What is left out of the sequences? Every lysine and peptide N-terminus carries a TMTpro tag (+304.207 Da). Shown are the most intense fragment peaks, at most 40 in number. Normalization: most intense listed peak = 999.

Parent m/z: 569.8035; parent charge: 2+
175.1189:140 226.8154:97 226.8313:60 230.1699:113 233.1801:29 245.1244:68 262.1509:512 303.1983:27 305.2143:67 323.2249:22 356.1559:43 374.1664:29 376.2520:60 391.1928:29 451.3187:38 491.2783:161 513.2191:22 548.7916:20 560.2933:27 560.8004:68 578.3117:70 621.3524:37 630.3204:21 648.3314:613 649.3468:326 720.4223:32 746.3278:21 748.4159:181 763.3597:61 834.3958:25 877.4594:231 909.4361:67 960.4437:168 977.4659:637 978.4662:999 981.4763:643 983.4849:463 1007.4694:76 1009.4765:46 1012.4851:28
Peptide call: ADSAVESR
Assignment confidence: high, 99%
Other candidates: none close
Modified residues: only the fixed ones
Monoisotopic mass: 1137.5951 Da
Precursor mass error: -2.3 ppm
Cleavages seen: 7 of 7
Source protein: (2Fe-2S) ferredoxin domain-containing protein (Bd2920, Q6MJ63)
Location: 20-27
Species: Bdellovibrio bacteriovorus
Observed mass: 1137.592 Da
Order taken from the database: none
Peak labels: y1 175.1189, y2-17 245.1244, y2 262.1509, intact tag 305.2143, y3-17 374.1664, b1 376.2520, y3 391.1928, b2 491.2783, p-18^2 560.8004, b3 578.3117, a4 621.3524, y6-18 630.3204, y6 648.3314, b4 649.3468, a5 720.4223, y7-17 746.3278, b5 748.4159, y7 763.3597, b6 877.4594

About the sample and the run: Sample species: Bdellovibrio bacteriovorus HD100. Sample details: strain: HD100 and K-12 MG1655; material: cell pellet; genotype: wild type; medium: Ca/HEPES buffer. The sample was digested using trypsin. The experiment used Orbitrap Fusion Lumos as its mass spectrometer.